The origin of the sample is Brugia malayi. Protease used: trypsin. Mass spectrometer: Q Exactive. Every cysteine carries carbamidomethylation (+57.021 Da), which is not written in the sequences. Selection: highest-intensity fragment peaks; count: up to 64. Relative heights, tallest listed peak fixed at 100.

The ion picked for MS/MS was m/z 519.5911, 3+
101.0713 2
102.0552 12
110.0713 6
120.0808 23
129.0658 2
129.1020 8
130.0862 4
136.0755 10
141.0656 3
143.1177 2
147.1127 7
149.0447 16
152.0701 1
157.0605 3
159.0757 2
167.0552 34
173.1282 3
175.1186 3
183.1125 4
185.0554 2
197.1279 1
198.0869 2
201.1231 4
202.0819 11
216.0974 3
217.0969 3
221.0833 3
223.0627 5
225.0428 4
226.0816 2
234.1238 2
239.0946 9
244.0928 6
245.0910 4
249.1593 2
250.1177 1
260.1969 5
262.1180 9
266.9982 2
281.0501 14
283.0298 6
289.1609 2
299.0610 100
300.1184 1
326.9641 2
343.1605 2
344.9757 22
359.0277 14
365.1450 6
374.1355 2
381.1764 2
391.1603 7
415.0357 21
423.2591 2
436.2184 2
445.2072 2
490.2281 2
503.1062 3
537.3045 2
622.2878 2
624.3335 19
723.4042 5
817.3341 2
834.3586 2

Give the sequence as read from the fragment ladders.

Given a precursor m/z of 519.5911 and a charge of 3+, the neutral mass equals 1555.751 Da.

y series, read from the C-terminus, starting from water plus a proton (19.018):
y1 147.1127: +128.0949 = K
y2 260.1969: +113.0842 = L/I
y3 423.2591: +163.0622 = Y
y4 537.3045: +114.0454 = N
y5 624.3335: +87.0290 = S
y6 723.4042: +99.0707 = V
MH+ - last y ion: 833.35 = residues left unassigned

b ladder, read from the N-terminal end, beginning with a proton (1.007):
b2 262.1180: +261.1107 = possibly F + N (order not shown)
b3 391.1603: +129.0423 = E
b4 490.2281: +99.0678 = V
b? 834.3586: +344.1305 = residues left unassigned

Sequence with mass gaps: [261.1107]EV[344.1305]VSNYLK. L = Leu or Ile.

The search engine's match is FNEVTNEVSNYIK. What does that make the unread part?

The gap of 261.1107 is FN, calculated 261.111.
The gap of 344.1305 is TNE, calculated 344.133.
The peptide's calculated mass is 1555.752 Da.

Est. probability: 0.99
Fragment assignments: y1 = 147.1127, y2 = 260.1969, y3 = 423.2591, y4 = 537.3045, y5 = 624.3335, y6 = 723.4042, b2 = 262.1180, b3 = 391.1603, b4 = 490.2281, b7 = 834.3586, y1-H2O = 129.1020, y1-NH3 = 130.0862, b2-NH3 = 245.0910, b3-NH3 = 374.1355, b7-NH3 = 817.3341, a2 = 234.1238, int. NEV = 343.1605, int. SNY = 365.1450, immonium E = 102.0552, immonium F = 120.0808, immonium Y = 136.0755